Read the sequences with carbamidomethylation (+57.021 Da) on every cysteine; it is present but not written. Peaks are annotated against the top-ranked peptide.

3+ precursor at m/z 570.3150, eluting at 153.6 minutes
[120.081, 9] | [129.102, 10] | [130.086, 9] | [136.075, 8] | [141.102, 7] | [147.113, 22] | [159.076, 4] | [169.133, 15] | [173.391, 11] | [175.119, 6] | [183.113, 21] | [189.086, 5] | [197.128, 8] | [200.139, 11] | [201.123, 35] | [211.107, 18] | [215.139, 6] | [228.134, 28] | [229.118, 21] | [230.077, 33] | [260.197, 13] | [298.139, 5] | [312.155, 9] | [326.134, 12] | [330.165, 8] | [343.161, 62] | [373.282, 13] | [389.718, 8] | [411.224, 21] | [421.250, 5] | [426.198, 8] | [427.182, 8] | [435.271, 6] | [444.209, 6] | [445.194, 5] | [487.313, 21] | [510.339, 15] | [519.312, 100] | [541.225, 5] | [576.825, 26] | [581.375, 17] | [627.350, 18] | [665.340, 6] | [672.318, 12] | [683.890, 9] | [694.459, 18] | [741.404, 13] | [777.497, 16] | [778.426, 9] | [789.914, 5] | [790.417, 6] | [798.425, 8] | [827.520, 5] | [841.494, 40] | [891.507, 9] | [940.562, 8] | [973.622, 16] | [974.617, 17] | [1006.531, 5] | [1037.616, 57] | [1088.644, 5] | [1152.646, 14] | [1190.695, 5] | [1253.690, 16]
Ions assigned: y1-H2O 129.10, y1-NH3 130.09, y1 147.11, int. PV-CO 169.13, int. PV 197.13, a2 200.14, int. DL-CO 201.12, b2-NH3 211.11, int. LT 215.14, b2 228.13, int. DL 229.12, int. ND 230.08, y2 260.20, int. DPV 312.16, b3-NH3 326.13, int. DLT 330.17, b3 343.16, y3 373.28, y7++ 421.25, int. LAHL 435.27, int. NDLT 444.21, int. DLTD 445.19, y9-CH4SO++ 487.31, y4 510.34, y9++ 519.31, y10++ 576.83, y5 581.38, y11++ 627.35, int. PVM(ox)LAH 665.34, b6 672.32, y12++ 683.89, y6 694.46, y13++ 741.40, y7-CH4SO 777.50, y14-NH3++ 789.91, y14-NH3++ isotope 790.42, y14++ 798.43, y7 841.49, y8 940.56, y9-CH4SO 973.62, y9-CH4SO isotope 974.62, y9 1037.62, y10-CH4SO 1088.64, y10 1152.65, y11 1253.69
Top hit: INDLTDPVM(ox)LAHLLK, 0.99
Modified residues: oxidation on M9; Formula: C76H129N19O23S; Calculated mass: 1707.9229 Da; Precursor error: +0.1 ppm; Backbone bonds with an ion: 14 of 14; Order not shown by the fragments: none

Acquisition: Label-free metaproteomics of stool microbes from healthy volunteers and ulcerative colitis patients, run in parallel with 16S rRNA sequencing, to find proteins differing between the groups. A subset of samples was also enriched with a biotinylated fluorophosphonate probe to profile active serine hydrolases. Experimental condition: organism: human gut microbiota; material: fecal microbes (stool). Proteins were digested with trypsin. Instrument used: Orbitrap Fusion. Fragmentation used: HCD.